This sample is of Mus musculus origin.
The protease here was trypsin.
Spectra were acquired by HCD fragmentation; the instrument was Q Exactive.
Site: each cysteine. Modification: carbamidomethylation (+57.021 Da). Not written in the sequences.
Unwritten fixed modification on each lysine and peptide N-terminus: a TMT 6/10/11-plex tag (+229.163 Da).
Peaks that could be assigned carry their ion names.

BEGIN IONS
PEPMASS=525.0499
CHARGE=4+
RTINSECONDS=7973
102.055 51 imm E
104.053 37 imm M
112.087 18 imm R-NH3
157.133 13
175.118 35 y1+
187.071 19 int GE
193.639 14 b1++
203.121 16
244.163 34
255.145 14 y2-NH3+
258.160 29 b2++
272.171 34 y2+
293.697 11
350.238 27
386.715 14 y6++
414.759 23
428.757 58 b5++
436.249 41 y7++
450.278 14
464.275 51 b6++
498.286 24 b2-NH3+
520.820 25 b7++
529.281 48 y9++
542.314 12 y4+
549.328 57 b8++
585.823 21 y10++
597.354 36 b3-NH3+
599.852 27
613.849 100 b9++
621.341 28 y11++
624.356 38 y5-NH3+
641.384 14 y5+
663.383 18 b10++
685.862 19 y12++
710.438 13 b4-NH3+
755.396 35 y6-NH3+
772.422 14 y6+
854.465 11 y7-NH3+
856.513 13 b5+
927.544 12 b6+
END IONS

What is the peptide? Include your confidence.
REVLEALGEVMVNRPR
Probability: 99%

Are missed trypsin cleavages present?
Yes: after R1 (1 in all).